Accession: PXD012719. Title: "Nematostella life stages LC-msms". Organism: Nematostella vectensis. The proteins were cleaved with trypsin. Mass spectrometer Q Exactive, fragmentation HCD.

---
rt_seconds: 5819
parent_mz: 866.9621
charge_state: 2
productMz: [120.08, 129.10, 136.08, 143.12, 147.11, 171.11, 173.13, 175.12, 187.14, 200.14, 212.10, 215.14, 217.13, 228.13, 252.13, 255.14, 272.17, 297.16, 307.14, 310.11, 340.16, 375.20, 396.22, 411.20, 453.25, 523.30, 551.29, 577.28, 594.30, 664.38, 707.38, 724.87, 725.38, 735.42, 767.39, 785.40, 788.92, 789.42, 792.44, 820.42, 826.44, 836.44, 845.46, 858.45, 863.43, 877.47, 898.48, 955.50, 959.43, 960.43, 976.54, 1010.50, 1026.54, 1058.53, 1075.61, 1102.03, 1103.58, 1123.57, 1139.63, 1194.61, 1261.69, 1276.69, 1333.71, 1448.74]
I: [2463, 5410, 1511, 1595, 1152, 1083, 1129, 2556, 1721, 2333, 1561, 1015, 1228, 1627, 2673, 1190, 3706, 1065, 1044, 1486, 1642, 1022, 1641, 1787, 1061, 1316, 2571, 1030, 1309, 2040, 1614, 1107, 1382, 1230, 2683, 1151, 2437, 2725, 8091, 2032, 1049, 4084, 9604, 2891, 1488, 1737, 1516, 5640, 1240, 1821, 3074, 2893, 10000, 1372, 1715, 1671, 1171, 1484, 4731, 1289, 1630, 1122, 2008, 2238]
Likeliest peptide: [+43.0058]-LKDGHLAYPYFIPR - strong
Modified residues: carbamylation on the N-terminus | Theoretical neutral mass: 1731.9097 Da | Explained intensity: 46% | Backbone bonds with an ion: 10 of 13 | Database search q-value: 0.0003 | Neutral mass: 1731.910 Da
Assigned peaks:
- y1+, 175.12
- y2+, 272.17
- y6+, 792.44
- y7+, 955.50
- y8+, 1026.54
- y9+, 1139.63
- y10+, 1276.69
- y11+, 1333.71
- y12+, 1448.74
- y12++, 724.87
- y13++, 788.92
- b5+, 594.30
- b6+, 707.38
- y2-NH3+, 255.14
- b5-NH3+, 577.28
- a1+, 129.10
- p-NH3++, 858.45
- int(DGH), 310.11
- imm. F, 120.08
- imm. Y, 136.08
- y12++ iso1, 725.38
- y13++ iso1, 789.42